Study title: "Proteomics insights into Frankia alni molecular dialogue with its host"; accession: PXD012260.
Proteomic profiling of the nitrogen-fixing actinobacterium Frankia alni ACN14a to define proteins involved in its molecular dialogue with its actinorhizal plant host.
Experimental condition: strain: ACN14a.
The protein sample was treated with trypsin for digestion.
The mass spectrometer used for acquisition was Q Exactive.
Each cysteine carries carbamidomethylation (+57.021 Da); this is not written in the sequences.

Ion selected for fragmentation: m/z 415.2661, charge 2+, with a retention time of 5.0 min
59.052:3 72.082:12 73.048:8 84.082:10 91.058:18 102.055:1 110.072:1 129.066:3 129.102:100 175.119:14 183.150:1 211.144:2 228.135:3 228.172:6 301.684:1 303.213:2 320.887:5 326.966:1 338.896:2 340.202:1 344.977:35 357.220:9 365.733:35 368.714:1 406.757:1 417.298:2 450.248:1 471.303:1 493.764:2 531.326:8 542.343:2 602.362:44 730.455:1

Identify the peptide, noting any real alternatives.
1. VKADLKR (prob. 99%)

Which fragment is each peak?
  602.362 y5
  365.733 y6++
  175.119 y1
  72.082 immonium V
  84.082 immonium K-NH3
  357.220 y6-NH3++
  531.326 y4
  228.172 b2
  303.213 y2
  211.144 b2-NH3
  301.684 y5++
  406.757 parent-NH3++
  730.455 y6

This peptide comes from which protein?
Coenzyme Q-binding protein COQ10 START domain-containing protein (FRAAL6787, Q0RAY0), residues 124 to 130.

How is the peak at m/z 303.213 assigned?
The signal at m/z 303.213 corresponds to y2, namely the last 2 residues (KR), charge 1+.